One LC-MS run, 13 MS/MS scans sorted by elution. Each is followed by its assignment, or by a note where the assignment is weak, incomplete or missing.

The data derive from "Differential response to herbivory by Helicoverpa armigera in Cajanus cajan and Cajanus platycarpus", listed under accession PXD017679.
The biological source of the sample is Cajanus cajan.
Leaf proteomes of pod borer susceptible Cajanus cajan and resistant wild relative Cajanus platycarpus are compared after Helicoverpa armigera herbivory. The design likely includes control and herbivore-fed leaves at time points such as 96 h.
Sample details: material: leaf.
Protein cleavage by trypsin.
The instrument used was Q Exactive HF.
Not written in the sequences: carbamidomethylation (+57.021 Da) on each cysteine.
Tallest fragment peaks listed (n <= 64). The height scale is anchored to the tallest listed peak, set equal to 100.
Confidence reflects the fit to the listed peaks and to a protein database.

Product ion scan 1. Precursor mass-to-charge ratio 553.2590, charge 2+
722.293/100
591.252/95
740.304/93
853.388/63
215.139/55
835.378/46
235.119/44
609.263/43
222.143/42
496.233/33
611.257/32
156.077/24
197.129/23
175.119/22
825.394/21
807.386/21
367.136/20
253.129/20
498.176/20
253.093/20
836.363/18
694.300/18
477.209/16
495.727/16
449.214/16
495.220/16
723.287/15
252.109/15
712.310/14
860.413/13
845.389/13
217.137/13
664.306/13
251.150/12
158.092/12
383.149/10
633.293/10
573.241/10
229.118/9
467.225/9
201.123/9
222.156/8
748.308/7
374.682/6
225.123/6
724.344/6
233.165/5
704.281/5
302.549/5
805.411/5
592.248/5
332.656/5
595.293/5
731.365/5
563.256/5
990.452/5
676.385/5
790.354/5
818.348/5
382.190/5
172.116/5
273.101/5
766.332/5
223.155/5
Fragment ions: 201.12 = LD-28 internal; 215.14 = a2; 223.16 = LH-28 internal; 225.12 = b2-18; 229.12 = LD internal; 235.12 = y2-18; 251.15 = LH internal; 252.11 = HN internal; 253.09 = DH internal; 253.13 = y2; 367.14 = DHN internal; 374.68 = y6(2+); 382.19 = MLH internal; 383.15 = HNM internal; 467.23 = a4; 477.21 = b4-18; 495.22 = b4; 495.73 = b8(2+); 496.23 = HNML internal; 498.18 = DHNM internal; 591.25 = b5-18; 609.26 = b5; 712.31 = a6; 722.29 = b6-18; 740.30 = b6; 825.39 = a7; 835.38 = b7-18; 836.36 = b7-17; 853.39 = b7; 990.45 = b8
Assignment: ELDHNMLHP
Confidence: fairly confident, 90%
Mods: none
Monoisotopic mass: 1104.5022 Da
Error: +1.1 ppm
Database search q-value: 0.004

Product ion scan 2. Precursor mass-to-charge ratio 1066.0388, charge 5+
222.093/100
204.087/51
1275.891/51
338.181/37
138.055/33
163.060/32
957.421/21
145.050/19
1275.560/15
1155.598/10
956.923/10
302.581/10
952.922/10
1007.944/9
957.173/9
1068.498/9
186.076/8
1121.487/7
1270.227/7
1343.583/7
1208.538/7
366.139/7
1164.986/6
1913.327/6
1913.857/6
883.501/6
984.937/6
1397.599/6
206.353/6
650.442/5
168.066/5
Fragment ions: -
Assignment: none found

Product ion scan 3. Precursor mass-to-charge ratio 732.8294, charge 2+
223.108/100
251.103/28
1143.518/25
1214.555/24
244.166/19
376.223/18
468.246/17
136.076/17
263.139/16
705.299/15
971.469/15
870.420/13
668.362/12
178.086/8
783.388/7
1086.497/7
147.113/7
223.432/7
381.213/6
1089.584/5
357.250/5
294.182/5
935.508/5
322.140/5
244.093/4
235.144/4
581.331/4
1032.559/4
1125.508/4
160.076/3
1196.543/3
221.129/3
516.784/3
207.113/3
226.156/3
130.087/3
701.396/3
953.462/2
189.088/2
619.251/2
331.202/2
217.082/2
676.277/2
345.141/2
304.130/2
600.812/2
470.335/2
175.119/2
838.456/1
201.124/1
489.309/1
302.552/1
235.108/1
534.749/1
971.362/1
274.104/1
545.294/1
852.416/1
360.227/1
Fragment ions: -
Assignment: unidentified
Some peaks fit a peptide that may have been co-isolated: TFQGPPHGIQVER (2+, m/z 733.38): 175.12 = y1; 701.40 = y6; 838.46 = y7; 935.51 = y8; 1032.56 = y9; 1089.58 = y10

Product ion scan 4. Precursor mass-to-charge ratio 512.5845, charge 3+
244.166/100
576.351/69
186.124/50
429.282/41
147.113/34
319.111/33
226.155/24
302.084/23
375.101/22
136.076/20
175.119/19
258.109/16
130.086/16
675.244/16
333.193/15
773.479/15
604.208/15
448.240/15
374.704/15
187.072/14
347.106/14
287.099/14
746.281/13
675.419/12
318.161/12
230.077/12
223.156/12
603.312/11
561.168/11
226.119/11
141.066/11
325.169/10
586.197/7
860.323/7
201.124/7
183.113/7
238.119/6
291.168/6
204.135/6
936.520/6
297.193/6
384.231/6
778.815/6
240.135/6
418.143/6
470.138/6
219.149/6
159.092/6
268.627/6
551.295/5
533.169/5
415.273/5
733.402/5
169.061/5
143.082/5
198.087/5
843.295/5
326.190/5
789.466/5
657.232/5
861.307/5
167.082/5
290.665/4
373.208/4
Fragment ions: -
Assignment: unassigned

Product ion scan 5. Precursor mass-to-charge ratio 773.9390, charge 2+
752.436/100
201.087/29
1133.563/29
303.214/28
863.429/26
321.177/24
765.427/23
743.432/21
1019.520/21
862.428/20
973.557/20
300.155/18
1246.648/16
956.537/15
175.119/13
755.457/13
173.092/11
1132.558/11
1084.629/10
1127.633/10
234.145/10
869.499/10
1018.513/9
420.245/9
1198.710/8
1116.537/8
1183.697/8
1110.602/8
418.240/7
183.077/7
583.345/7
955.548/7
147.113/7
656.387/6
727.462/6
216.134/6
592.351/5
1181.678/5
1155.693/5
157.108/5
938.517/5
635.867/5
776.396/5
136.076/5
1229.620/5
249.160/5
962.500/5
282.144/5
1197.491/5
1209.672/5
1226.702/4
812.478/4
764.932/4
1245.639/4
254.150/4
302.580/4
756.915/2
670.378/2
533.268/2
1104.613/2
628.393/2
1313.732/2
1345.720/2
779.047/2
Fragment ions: -
Assignment: not identified
Some peaks fit a peptide that may have been co-isolated: EAVLNGVSLEDDKR (2+, m/z 772.90): 175.12 = y1; 201.09 = b2; 300.16 = b3; 303.21 = y2; 418.24 = y3; 533.27 = y4; 862.43 = y7; 1018.51 = y9; 1132.56 = y10; 1245.64 = y11

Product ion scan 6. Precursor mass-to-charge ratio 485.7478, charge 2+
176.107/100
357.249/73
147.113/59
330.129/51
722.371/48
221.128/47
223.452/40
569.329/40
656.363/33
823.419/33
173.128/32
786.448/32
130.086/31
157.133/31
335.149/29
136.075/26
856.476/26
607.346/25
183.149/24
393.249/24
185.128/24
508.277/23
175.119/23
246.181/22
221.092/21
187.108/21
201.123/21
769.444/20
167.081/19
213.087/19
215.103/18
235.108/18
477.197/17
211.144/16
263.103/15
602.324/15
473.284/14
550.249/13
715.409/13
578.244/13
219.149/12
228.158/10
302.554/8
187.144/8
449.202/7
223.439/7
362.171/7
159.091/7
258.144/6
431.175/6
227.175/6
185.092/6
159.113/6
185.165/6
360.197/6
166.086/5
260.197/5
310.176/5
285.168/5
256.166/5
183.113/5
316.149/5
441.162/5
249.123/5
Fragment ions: 130.09 = y1-17; 147.11 = y1; 235.11 = a2; 263.10 = b2; 362.17 = b3; 393.25 = y3; 508.28 = y4; 550.25 = a5; 578.24 = b5
Assignment: DFVTDVFK
Confidence: tentative, 45%
Next best: something unlisted - tentative, 55%

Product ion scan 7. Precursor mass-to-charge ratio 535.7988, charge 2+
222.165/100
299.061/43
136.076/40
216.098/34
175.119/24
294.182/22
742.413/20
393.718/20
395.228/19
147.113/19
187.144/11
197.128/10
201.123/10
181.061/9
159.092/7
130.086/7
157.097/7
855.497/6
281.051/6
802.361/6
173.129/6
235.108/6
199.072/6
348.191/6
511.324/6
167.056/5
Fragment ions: 130.09 = y1-17; 136.08 = Y immonium; 147.11 = y1; 199.07 = b2-17; 216.10 = b2; 294.18 = y2; 348.19 = IAY internal; 395.23 = y3; 742.41 = y6; 855.50 = y7
Assignment: SQIAYITFK
Confidence: fairly confident, 90%
Mods: none
Monoisotopic mass: 1069.5808 Da
Error: +2.1 ppm
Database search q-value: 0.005

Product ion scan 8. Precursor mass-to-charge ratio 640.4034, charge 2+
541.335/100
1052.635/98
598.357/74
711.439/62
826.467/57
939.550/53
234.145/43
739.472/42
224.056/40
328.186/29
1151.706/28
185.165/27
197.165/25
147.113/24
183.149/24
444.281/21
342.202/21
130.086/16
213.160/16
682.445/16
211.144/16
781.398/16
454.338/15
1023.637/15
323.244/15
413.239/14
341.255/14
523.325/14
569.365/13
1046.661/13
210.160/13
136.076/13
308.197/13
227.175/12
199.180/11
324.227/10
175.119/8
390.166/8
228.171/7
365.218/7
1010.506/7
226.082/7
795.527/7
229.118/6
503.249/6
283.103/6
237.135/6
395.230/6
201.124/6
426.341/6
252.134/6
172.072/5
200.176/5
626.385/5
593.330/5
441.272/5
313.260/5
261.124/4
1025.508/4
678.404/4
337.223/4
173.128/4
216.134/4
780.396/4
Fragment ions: -
Assignment: unidentified

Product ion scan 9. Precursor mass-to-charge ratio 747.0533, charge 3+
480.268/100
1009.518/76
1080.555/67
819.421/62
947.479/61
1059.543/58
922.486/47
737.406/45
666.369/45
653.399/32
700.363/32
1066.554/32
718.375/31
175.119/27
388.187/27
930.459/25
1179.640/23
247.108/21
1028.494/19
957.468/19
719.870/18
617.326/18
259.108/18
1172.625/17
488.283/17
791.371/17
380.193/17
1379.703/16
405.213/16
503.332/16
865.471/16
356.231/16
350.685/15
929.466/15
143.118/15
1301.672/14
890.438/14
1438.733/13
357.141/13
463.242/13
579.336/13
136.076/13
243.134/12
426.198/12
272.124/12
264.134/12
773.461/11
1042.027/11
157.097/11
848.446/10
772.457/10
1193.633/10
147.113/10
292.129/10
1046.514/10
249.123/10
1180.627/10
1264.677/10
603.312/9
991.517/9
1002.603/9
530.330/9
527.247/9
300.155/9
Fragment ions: 136.08 = Y immonium; 175.12 = y1; 243.13 = LE internal; 264.13 = a2; 292.13 = b2; 300.16 = DAL internal; 388.19 = b3-17; 405.21 = b3; 463.24 = y4-17; 480.27 = y4; 579.34 = y5; 666.37 = y6; 737.41 = y7; 848.45 = y8-17; 865.47 = y8; 922.49 = y9; 957.47 = b8-18; 991.52 = y10-18; 1009.52 = y10; 1046.51 = b9; 1080.56 = y11; 1193.63 = y12; 1264.68 = y13; 1379.70 = y14
Assignment: QYLLENVDALASGQASVPHAR
Confidence: confident, 99%
Mods: none
Monoisotopic mass: 2238.1393 Da
Error: -0.5 ppm
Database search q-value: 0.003

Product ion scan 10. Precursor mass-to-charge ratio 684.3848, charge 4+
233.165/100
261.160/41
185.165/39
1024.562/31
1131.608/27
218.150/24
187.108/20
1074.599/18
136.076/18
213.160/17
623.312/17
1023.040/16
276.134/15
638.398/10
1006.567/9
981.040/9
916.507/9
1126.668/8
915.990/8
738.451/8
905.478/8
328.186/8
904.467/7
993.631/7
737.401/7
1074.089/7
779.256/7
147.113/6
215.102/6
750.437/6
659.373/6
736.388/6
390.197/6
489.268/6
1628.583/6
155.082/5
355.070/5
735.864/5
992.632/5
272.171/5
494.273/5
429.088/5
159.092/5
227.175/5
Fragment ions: -
Assignment: not identified

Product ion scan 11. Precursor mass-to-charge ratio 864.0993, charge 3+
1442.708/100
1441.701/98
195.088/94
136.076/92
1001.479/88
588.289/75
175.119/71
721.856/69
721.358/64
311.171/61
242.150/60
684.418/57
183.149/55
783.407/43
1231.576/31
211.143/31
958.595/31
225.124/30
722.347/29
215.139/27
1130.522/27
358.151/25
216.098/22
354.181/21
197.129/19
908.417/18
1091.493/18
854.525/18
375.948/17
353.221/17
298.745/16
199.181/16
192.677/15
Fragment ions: 136.08 = Y immonium; 175.12 = y1; 183.15 = PL-28 internal; 197.13 = LT-18 internal; 211.14 = PL internal; 215.14 = LT internal; 242.15 = b3; 588.29 = y4; 721.36 = y12(2+); 721.86 = y12(2+) 13C; 1001.48 = y8; 1130.52 = y9; 1231.58 = y10; 1441.70 = y12; 1442.71 = y12 13C
Assignment: GAIYSIADISGTPLTEGQIDHFER
Confidence: fairly confident, 90%
Mods: none
Monoisotopic mass: 2589.2711 Da
Error: +1.9 ppm
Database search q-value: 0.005

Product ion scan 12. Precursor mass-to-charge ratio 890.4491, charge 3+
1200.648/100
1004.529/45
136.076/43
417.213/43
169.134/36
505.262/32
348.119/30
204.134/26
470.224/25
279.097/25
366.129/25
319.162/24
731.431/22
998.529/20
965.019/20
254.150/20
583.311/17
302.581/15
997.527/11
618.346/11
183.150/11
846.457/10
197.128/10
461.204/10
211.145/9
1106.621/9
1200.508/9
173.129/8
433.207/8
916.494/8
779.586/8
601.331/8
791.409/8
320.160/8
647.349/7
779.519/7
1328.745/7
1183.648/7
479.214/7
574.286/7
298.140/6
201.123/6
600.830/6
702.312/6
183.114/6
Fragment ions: -
Assignment: no reliable match

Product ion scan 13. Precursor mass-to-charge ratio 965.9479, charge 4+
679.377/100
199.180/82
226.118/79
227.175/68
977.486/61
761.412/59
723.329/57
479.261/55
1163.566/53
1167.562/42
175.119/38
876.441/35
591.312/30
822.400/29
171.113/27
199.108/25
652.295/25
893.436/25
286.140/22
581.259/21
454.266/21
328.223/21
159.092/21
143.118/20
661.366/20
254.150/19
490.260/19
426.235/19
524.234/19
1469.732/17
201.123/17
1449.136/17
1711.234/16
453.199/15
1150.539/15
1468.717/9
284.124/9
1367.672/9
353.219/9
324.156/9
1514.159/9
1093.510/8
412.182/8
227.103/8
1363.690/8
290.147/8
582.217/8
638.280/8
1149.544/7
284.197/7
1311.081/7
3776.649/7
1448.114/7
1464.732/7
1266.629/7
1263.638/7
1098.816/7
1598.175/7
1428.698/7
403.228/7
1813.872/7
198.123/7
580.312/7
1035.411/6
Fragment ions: -
Assignment: no reliable match